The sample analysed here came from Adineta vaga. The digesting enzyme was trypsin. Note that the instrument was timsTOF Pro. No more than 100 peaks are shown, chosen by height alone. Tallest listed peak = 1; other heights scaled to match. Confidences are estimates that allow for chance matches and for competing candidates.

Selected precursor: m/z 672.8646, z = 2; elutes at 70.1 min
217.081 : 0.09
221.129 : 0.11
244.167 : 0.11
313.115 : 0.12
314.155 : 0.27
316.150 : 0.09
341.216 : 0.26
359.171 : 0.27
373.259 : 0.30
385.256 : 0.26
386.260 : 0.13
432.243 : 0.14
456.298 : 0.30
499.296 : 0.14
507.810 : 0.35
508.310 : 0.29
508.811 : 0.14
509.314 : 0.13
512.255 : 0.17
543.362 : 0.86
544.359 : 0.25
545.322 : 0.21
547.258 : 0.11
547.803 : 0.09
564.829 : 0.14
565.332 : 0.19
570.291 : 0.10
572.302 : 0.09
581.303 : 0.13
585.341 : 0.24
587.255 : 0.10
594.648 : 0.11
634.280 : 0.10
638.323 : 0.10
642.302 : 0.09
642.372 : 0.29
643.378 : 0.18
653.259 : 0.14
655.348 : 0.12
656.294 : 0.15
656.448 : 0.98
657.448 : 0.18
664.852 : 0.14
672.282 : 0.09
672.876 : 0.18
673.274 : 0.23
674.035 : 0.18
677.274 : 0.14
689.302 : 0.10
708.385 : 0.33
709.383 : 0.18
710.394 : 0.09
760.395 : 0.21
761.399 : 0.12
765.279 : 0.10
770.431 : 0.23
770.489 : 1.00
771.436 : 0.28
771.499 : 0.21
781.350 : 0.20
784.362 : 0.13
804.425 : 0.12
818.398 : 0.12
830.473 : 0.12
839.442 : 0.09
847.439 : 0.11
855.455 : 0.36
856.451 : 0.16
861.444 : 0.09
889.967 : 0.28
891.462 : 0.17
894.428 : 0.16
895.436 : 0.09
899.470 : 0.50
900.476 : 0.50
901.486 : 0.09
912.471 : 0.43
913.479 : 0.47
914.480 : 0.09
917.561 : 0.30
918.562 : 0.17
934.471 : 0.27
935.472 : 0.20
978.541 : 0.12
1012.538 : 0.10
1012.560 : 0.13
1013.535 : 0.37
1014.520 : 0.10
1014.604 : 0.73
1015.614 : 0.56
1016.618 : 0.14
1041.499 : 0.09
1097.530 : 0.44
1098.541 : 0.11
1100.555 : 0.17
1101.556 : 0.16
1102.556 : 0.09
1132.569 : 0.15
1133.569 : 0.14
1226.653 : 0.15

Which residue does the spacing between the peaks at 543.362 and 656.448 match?
The interval measures 113.086 and matches leucine or isoleucine (L/I), residue mass 113.084.

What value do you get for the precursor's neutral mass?
1343.715 Da. Working: subtract the proton mass 1.00728 from the m/z, then multiply by 2.

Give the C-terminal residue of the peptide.
That is arginine (R).

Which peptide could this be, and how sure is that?
ESNPFNLGIVVR (99%)

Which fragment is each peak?
373.259 = y3, 543.362 = y5, 656.448 = y6, 770.489 = y7, 917.561 = y8, 1014.604 = y9, 507.810 = y9^2, 564.829 = y10^2, 217.081 = b2, 689.302 = b6, 499.296 = y9-NH3^2, 313.115 = b3-H2O, 784.362 = b7-H2O, 359.171 = internal-NPF, 508.310 = y9^2 M+1, 508.811 = y9^2 M+2, 509.314 = y9^2 M+3, 565.332 = y10^2 M+1, 657.448 = y6 M+1, 771.499 = y7 M+1, 918.562 = y8 M+1, 1015.614 = y9 M+1, 1016.618 = y9 M+2

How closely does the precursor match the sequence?
The expected m/z is 672.8672, making the error -3.8 ppm.

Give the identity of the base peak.
m/z 770.489 is identified as y7, representing the last 7 residues (NLGIVVR), charge 1+.